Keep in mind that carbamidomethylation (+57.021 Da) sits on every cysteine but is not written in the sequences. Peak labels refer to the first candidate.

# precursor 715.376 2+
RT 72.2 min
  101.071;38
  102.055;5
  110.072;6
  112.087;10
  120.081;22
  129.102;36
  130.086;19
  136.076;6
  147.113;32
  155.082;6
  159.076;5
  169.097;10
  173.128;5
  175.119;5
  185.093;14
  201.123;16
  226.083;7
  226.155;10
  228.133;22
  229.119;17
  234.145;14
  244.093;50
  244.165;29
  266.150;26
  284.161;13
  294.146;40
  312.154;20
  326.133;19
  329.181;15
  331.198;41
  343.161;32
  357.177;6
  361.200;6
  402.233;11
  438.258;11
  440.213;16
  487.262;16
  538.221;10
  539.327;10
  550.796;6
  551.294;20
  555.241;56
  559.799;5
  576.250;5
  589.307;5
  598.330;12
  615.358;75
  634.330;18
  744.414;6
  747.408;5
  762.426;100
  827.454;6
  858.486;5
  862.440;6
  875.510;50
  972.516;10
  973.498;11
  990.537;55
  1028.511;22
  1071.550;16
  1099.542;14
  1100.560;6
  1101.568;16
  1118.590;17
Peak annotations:
m/z 147.113: y_1 +K
m/z 234.145: y_2 +S
m/z 331.198: y_3 +P
m/z 402.233: y_4 +A
m/z 615.358: y_6 +GR
m/z 762.426: y_7 +F
m/z 875.510: y_8 +L
m/z 438.258: y_8 2+
m/z 990.537: y_9 +D
m/z 1118.590: y_10 +Q
m/z 559.799: y_10 2+
m/z 312.154: b_3 +(pyro)-QTV
m/z 440.213: b_4 +Q
m/z 555.241: b_5 +D
m/z 1028.511: b_9
m/z 1099.542: b_10 +A
m/z 129.102: y_1-H2O
m/z 130.086: y_1-NH3
m/z 598.330: y_6-NH3
m/z 744.414: y_7-H2O
m/z 858.486: y_8-NH3
m/z 972.516: y_9-H2O
m/z 973.498: y_9-NH3
m/z 487.262: y_9-NH3 2+
m/z 1101.568: y_10-NH3
m/z 550.796: y_10-H2O 2+
m/z 551.294: y_10-NH3 2+
m/z 294.146: b_3-H2O
m/z 185.093: a_2
m/z 284.161: a_3
m/z 1071.550: a_10
m/z 169.097: int(AP)
m/z 173.128: int(TV-CO)
m/z 201.123: int(TV)
m/z 228.133: int(VQ)
m/z 229.119: int(DL)
m/z 244.093: int(QD)
m/z 329.181: int(TVQ)
m/z 343.161: int(VQD)
m/z 357.177: int(QDL)
m/z 361.200: int(FGR)
m/z 101.071: Imm-Q
m/z 112.087: Imm-R-NH3
m/z 120.081: Imm-F
Peptide: (pyro)-QTVQDLFGRAPSK
Assignment confidence: very strong
Modifications: cyclisation to pyroglutamate on the N-terminus
Matched intensity: 84%
Bond coverage: 9 of 12
Taxon: Homo sapiens
Measured neutral mass: 1428.737 Da

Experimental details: The biological material was derived from Homo sapiens. Conditions of this sample: material: primary macrophages; treatment: influenza A virus infection (H3N2 Udorn); time: 6 h; extract: phosphopeptide enrichment (iron affinity); method: Q Exactive positive DDA top10 HCD, 110 min gradient. Which fragmentation method? HCD.